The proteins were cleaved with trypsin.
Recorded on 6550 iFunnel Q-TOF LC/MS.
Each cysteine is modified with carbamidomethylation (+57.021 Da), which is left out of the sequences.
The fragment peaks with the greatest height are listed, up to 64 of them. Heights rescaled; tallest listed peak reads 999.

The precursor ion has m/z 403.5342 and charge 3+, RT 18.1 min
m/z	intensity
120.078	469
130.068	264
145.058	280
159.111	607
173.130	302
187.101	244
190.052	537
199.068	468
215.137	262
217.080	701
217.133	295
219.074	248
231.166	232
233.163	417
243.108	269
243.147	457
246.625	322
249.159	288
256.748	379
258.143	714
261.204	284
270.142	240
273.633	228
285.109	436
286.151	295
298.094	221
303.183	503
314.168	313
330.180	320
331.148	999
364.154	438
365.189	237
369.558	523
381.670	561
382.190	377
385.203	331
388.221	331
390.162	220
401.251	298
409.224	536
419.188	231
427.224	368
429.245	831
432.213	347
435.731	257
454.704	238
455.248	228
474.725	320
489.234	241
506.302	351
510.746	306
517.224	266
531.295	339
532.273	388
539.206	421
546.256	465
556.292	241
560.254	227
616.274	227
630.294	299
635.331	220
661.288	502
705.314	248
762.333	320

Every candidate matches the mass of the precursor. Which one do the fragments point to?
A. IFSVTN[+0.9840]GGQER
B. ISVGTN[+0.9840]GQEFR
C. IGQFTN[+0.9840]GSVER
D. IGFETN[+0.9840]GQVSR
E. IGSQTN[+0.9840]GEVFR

It's A: IFSVTN[+0.9840]GGQER.

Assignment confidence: 0.99
Peak assignments:
m/z 331.148: y6 2+
m/z 429.245: b4-H2O
m/z 381.670: y7 2+
m/z 661.288: y6
m/z 120.078: F immonium
m/z 546.256: y5
m/z 243.147: b2-H2O
m/z 233.163: a2
m/z 432.213: y3
m/z 330.180: b3-H2O
m/z 474.725: y9 2+
m/z 762.333: y7
m/z 286.151: y2-H2O
m/z 243.108: int GGQ
m/z 489.234: y4
m/z 273.633: y5 2+